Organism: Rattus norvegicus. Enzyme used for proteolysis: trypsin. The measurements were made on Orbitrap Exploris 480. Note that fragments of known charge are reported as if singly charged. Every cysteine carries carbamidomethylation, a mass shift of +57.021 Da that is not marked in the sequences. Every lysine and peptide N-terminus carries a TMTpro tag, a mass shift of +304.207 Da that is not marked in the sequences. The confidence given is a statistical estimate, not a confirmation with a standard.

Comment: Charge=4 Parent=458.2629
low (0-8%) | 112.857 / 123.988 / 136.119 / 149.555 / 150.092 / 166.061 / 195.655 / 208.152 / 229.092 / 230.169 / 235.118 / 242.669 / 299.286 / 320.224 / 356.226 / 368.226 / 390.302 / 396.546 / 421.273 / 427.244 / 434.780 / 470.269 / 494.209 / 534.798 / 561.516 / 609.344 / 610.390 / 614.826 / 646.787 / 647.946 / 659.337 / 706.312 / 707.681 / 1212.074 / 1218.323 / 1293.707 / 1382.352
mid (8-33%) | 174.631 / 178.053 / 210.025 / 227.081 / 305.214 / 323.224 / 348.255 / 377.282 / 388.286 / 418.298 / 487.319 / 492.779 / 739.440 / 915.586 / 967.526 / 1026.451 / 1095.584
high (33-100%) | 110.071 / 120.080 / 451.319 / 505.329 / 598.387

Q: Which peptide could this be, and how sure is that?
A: ISPHNNQHFK (99%)

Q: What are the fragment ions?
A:
- 110.071: Imm-H
- 120.080: Imm-F
- 229.092: internal NN
- 235.118: internal PH
- 305.214: whole tag
- 368.226: y(3)++
- 390.302: a(1)
- 418.298: b(1)
- 427.244: b(5)++
- 451.319: y(1)
- 487.319: b(2)-H2O
- 494.209: internal HNNQ
- 505.329: b(2)
- 598.387: y(2)
- 614.826: y(7)++
- 739.440: b(4)
- 967.526: b(6)
- 1095.584: b(7)

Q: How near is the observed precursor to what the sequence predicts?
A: The calculated m/z comes out at 458.2621, for an error of +1.7 ppm.

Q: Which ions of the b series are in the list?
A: b1, b2, b4, b5, b6 and b7.

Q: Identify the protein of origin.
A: Neurofibromin (Nf1, P97526), residues 386 to 395.

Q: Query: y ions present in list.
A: y1, y2, y3 and y7.